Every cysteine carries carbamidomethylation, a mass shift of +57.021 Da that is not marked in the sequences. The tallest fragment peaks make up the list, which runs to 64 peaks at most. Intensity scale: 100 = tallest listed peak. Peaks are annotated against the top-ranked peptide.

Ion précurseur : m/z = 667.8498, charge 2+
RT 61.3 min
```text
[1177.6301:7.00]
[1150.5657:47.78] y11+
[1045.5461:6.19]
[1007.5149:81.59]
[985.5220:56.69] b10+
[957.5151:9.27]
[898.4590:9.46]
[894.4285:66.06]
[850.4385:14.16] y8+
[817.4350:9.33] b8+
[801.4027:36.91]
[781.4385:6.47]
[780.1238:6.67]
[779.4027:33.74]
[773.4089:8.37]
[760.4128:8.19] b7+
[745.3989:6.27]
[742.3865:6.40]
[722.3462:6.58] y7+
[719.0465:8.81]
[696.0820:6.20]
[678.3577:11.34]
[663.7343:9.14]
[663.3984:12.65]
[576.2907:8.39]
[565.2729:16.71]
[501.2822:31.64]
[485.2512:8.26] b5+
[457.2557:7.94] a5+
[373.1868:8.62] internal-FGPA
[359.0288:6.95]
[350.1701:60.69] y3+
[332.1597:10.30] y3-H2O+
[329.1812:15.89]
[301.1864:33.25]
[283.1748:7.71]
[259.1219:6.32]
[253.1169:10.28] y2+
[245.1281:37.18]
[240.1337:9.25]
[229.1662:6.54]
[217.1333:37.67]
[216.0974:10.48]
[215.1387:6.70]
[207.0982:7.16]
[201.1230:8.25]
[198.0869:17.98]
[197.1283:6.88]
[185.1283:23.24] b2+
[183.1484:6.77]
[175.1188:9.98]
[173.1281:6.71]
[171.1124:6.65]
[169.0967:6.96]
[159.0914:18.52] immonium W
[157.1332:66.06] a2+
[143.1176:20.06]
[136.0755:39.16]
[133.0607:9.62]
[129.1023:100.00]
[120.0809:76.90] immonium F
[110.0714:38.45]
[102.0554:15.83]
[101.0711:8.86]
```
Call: AIGGWKFGPAPFS, probability 99%
Modifications: none
Monoisotopic mass: 1333.6819 Da
Error: +2.4 ppm
Intensity explained: 33%
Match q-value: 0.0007
Neutral mass: 1333.685 Da
Probable co-eluting peptide: ASGIIDTLFQDR [z=2] - 175.1188: y1+, 216.0974: b3+, 329.1812: b4+, 565.2729: y4+, 678.3577: y5+, 779.4027: y6+, 894.4285: y7+, 1007.5149: y8+

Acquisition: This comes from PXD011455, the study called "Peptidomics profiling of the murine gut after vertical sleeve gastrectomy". Origin (species): Mus musculus. No enzymatic digestion preceded the measurement of these peptides. These spectra were measured on Q Exactive.